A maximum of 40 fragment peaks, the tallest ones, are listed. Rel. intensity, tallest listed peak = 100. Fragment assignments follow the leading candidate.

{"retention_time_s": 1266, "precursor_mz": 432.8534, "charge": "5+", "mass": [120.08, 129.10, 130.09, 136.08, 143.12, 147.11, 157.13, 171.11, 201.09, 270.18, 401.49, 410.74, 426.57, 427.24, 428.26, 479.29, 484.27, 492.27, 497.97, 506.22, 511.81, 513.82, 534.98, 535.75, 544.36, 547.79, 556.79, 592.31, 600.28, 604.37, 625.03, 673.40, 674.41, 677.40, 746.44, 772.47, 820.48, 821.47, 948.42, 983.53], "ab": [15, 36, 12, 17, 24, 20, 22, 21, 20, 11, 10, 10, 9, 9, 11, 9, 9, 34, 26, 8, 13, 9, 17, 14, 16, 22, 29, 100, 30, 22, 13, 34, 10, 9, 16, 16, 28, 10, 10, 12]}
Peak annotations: 147.11: y1 +K; 544.36: y4 +QLR; 673.40: y5 +E; 772.47: y6 +V; 511.81: y8++ +HI; 604.37: y10++ +GK; 746.44: y14++; 497.97: y14+++; 171.11: b2 +VA; 270.18: b3 +V; 484.27: b5 +VD; 129.10: y1-H2O; 130.09: y1-NH3; 143.12: a2
Candidate: VAVVDGQGGGIGKHIVEQLRK
ID confidence: 0.99
Close rivals: n/a
Mods: none | Formula: C94H162N30O28 | Calculated mass: 2159.2175 Da | Error: +6.1 ppm | Bond coverage: 10 of 20 | From protein: DUF3842 family protein (DEACI_2342, A0A8S0Y364) | Species: Acididesulfobacillus acetoxydans | Stretches of unproven order: V1-A2, V4-D5, G6-Q7, G8-I11, G12-K13, H14-I15, Q18-R20

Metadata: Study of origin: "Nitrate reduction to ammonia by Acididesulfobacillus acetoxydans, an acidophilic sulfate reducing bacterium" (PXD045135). The analysed material came from Acididesulfobacillus acetoxydans. Recorded for this sample: strain: DSM 29876; material: cells; medium: anoxic basal medium with glycerol and yeast extract; time: mid-exponential phase; treatment: sulfate as electron acceptor (20 mM sulfate). Digestion enzyme: trypsin. Instrument and fragmentation method: Orbitrap Exploris 480, HCD.